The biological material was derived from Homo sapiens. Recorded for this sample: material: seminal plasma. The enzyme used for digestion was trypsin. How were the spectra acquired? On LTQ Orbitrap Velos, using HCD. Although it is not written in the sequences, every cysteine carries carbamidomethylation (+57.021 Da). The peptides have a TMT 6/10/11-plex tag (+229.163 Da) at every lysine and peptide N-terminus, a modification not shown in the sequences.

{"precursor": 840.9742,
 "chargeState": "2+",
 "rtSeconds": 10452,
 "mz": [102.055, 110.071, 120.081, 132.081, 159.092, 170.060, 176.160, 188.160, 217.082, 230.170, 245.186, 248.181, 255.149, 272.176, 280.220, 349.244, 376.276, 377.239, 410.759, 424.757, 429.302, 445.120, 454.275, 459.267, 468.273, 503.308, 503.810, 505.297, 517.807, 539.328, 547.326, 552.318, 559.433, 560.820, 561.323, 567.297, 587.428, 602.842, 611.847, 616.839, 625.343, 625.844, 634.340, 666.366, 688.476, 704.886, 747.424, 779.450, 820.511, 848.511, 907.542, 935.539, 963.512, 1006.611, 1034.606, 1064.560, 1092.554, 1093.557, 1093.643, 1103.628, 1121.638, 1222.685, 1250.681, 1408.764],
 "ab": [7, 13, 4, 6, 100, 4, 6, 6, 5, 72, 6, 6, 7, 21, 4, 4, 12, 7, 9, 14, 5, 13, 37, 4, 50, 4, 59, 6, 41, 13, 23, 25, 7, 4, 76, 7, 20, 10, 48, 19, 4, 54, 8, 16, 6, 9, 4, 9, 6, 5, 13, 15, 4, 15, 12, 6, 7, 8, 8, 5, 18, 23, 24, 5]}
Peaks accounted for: 245.186 y_2 +II, 587.428 b_1 +K, 688.476 b_2 +T, 848.511 b_3 +C, 935.539 b_4 +S, 1034.606 b_5 +V, 517.807 b_5++, 1121.638 b_6 +S, 561.323 b_6++, 1250.681 b_7 +E, 625.844 b_7++, 1103.628 b_6-H2O, 552.318 b_6-H2O++, 616.839 b_7-H2O++, 559.433 a_1, 820.511 a_3, 907.542 a_4, 1006.611 a_5, 1093.643 a_6, 1222.685 a_7, 217.082 int SE, 102.055 imm. E, 159.092 imm. W, 230.170 intact tag
Suggested sequence: KTCSVSEWII
P(correct): 99%
Formula: C70[13C]8H127N15[15N]2O21S | Explained intensity: 54% | Bonds covered: 8 of 9 | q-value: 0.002 | Protein match: Beta-microseminoprotein (MSMB, P08118) | Protein positions: 105-114 | Precursor neutral mass: 1679.934 Da | Stretches of unproven order: none